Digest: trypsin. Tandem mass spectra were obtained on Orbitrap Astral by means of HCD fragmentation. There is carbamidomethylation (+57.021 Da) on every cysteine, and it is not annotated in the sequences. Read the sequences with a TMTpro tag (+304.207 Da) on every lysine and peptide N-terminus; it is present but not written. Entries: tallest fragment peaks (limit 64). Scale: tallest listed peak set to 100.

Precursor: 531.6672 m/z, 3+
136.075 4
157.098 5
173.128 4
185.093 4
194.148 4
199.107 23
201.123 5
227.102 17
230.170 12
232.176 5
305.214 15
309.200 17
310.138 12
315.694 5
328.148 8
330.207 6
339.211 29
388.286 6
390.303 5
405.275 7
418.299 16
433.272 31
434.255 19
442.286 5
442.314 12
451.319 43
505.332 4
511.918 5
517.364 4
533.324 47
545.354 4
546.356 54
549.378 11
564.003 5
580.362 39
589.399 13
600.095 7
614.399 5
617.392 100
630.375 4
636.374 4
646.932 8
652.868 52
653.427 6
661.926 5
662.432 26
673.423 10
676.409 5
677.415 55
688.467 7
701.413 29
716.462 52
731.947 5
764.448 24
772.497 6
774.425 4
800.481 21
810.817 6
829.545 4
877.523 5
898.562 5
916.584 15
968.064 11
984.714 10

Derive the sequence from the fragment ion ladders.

For the precursor at m/z 531.6672 in charge state 3+, the neutral mass is 1591.980 Da.

y-ion ladder, read starting at the C-terminus, from H2O plus a proton (19.018):
y1 451.319: +432.301 = K(+304.21)
y2 580.362: +129.043 = E
y3 677.415: +97.053 = P
y4 764.448: +87.033 = S
y5 877.523: +113.075 = L/I
Final y -> MH+: 715.46 = a stretch that the mass alone does not identify

b series, reading in from the N-terminus, initial value a proton (1.007):
b1 433.272: +432.265 = Q with the terminal +304.21
b2 546.356: +113.084 = L/I
b3 617.392: +71.036 = A
b4 716.462: +99.070 = V
b5 829.545: +113.083 = L/I
b6 916.584: +87.039 = S
Remainder from the last b ion to MH+ minus water: 658.39 = a stretch that the mass alone does not identify

The matched sequence, QLAVISPEK, has a theoretical mass of 1591.979 Da. These steps cannot tell L from I.

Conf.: 0.99
Peak assignments: int(SP-CO) 157.098; int(IS-CO) 173.128; int(SP) 185.093; int(PE-CO) 199.107; int(IS) 201.123; int(PE) 227.102; whole tag 305.214; y3-H2O 2+ 330.207; y3 2+ 339.211; a1 405.275; b1 433.272; y1 451.319; b2 546.356; y2 580.362; a3 589.399; b3 617.392; y3 677.415; a4 688.467; b4 716.462; y4 764.448; b5 829.545; y5 877.523; b6-H2O 898.562; b6 916.584